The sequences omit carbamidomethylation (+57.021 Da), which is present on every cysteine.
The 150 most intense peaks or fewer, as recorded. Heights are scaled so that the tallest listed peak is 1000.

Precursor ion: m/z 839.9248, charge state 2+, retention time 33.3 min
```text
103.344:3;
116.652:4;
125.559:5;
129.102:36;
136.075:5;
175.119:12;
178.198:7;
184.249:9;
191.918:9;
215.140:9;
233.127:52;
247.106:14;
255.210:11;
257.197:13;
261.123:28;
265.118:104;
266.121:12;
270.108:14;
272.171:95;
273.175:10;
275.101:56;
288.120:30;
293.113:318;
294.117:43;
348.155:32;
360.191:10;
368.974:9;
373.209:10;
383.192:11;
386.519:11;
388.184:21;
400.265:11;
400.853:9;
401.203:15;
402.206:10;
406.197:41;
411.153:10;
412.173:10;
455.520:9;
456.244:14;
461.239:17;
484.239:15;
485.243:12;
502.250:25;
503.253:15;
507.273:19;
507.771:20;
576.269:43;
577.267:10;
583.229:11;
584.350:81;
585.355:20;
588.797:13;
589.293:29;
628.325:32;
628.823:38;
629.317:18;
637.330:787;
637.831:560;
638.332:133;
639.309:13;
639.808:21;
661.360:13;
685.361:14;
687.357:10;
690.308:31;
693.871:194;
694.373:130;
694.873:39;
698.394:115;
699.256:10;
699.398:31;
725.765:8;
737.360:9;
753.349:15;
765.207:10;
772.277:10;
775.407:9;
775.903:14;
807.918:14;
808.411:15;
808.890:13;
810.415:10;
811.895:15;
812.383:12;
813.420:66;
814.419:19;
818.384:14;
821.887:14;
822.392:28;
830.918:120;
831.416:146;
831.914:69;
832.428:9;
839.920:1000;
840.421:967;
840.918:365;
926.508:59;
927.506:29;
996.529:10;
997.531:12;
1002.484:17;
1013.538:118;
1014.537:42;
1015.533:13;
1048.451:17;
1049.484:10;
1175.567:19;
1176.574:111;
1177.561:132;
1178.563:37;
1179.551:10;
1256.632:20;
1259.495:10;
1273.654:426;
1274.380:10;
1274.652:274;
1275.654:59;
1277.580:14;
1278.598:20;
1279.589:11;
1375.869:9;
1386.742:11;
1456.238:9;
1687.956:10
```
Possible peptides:
* EYLPYSLDNPSKPR, probability 0.99
Modifications: none
Molecular formula: C76H115N19O24
Precursor mass error: -0.7 ppm
Explained intensity: 86%
Backbone bonds with an ion: 12 of 13
Order taken from the database: P10-S11
Annotated peaks: 175.119 [y1], 272.171 [y2], 400.265 [y3], 584.350 [y5], 698.394 [y6], 813.420 [y7], 926.508 [y8], 1013.538 [y9], 507.273 [y9++], 588.797 [y10++], 1273.654 [y11], 637.330 [y11++], 1386.742 [y12], 693.871 [y12++], 775.407 [y13++], 293.113 [b2], 406.197 [b3], 753.349 [b6], 1256.632 [y11-NH3], 628.325 [y11-H2O++], 628.823 [y11-NH3++], 685.361 [y12-NH3++], 275.101 [b2-H2O], 388.184 [b3-H2O], 265.118 [a2], 830.918 [prec-H2O++], 831.416 [prec-NH3++], 839.920 [prec++], 233.127 [int PY-CO], 261.123 [int PY], 348.155 [int PYS], 461.239 [int LPYS], 576.269 [int PYSLD], 690.308 [int PYSLDN], 136.075 [immonium Y], 266.121 [a2 M+1], 273.175 [y2 M+1], 294.117 [b2 M+1], 507.771 [y9++ M+1], 577.267 [int PYSLD M+1], 585.355 [y5 M+1], 637.831 [y11++ M+1], 638.332 [y11++ M+2], 694.373 [y12++ M+1], 694.873 [y12++ M+2], 699.398 [y6 M+1], 775.903 [y13++ M+1], 814.419 [y7 M+1], 831.914 [prec-NH3++ M+1], 840.421 [prec++ M+1], 840.918 [prec++ M+2], 927.506 [y8 M+1], 1014.537 [y9 M+1], 1015.533 [y9 M+2], 1274.652 [y11 M+1], 1275.654 [y11 M+2]

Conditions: The spectra were recorded with HCD fragmentation. The peptides are synthetic standards.